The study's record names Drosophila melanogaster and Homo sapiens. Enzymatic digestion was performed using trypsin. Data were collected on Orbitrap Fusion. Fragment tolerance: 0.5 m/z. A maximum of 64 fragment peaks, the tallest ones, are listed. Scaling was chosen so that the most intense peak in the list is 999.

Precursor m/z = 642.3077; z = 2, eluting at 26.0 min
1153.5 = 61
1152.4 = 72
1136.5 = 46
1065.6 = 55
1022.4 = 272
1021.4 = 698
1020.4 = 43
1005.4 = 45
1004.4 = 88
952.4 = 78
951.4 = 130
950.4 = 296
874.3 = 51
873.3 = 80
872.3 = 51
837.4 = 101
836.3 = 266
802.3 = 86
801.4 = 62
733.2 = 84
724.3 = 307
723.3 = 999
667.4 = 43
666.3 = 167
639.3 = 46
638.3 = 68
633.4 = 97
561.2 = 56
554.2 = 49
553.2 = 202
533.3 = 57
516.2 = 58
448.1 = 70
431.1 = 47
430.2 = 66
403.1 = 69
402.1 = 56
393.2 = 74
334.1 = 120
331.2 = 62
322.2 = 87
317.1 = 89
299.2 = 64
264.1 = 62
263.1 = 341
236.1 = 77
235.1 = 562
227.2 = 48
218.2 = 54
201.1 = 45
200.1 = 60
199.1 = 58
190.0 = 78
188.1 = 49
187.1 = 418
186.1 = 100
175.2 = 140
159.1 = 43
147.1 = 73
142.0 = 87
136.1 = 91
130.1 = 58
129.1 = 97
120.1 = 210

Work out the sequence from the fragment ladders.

Precursor at m/z 642.3077 and 2+, hence neutral mass 1282.601 Da.

y-ion series, C-terminus onward, starting at 19.018 (water plus a proton):
y1 175.2: +156.2 = R
y2 322.2: +147.0 = F
y3 393.2: +71.0 = A
y4 553.2: +160.0 = C(+57.02)
y5 666.3: +113.1 = L/I
y6 723.3: +57.0 = G
y7 836.3: +113.0 = L/I
y8 950.4: +114.1 = N
y9 1021.4: +71.0 = A
y10 1152.4: +131.0 = M
Subtract the last y ion from the whole peptide (MH+): 131.2 = M

b fragments, read from the N-terminus, starting with one proton (1.007):
b2 263.1: +262.1 = possibly D + F, or D + M(+15.99), or M + M, or V + Y (order not shown)
b3 334.1: +71.0 = A
b4 448.1: +114.0 = N
b5 561.2: +113.1 = L/I

Match: MMANLGLC(+57.02)AFR, calculated mass 1282.598 Da. Telling L from I takes more than these masses.

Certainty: confident, 99%
Peak labels: 120.1 (immonium F) | 175.2 (y1) | 235.1 (a2) | 263.1 (b2) | 317.1 (b3-NH3) | 322.2 (y2) | 334.1 (b3) | 393.2 (y3) | 430.2 (b4-H2O) | 448.1 (b4) | 533.3 (a5) | 553.2 (y4) | 554.2 (y4 isotope) | 561.2 (b5) | 633.4 (parent-H2O++) | 666.3 (y5) | 667.4 (y5 isotope) | 723.3 (y6) | 724.3 (y6 isotope) | 836.3 (y7) | 837.4 (y7 isotope) | 873.3 (b8-H2O) | 950.4 (y8) | 951.4 (y8 isotope) | 1004.4 (y9-NH3) | 1005.4 (y9-NH3 isotope) | 1021.4 (y9) | 1022.4 (y9 isotope) | 1152.4 (y10) | 1153.5 (y10 isotope)